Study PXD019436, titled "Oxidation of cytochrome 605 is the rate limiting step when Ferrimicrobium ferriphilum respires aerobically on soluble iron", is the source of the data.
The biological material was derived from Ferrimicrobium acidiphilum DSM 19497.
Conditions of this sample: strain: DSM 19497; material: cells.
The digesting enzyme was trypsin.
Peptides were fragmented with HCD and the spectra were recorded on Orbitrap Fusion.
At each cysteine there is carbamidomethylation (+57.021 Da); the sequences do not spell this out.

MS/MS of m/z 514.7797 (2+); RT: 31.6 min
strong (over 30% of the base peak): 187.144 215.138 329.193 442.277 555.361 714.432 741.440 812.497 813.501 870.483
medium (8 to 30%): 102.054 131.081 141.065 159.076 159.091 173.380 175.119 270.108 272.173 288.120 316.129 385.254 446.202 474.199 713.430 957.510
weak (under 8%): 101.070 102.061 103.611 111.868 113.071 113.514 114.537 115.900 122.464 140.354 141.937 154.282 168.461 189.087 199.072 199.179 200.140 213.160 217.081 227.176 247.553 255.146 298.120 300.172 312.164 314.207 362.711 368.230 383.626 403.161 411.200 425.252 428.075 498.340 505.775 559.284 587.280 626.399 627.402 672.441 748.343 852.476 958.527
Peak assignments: 175.119 y1 +R | 272.173 y2 +P | 329.193 y3 +G | 442.277 y4 +L | 555.361 y5 +I | 741.440 y6 +W | 870.483 y7 +E | 957.510 y8 +S | 159.076 b2 +AS | 288.120 b3 +E | 474.199 b4 +W | 587.280 b5 +I | 255.146 y2-NH3 | 312.164 y3-NH3 | 425.252 y4-NH3 | 362.711 y6-NH3++ | 852.476 y7-H2O | 141.065 b2-H2O | 270.108 b3-H2O | 131.081 a2 | 446.202 a4 | 559.284 a5 | 505.775 parent-H2O++ | 189.087 int(SE-CO) | 199.072 int(SE-H2O) | 199.179 int(IL-CO) | 217.081 int(SE) | 227.176 int(IL) | 298.120 int(EW-H2O) | 300.172 int(WI) | 316.129 int(EW) | 403.161 int(SEW) | 102.054 imm(E) | 159.091 imm(W)
Candidates, best first: {"ASEWILGPR": "99%"}
Theoretical neutral mass: 1027.5451 Da
Precursor error: -0.2 ppm
Explained intensity: 64%
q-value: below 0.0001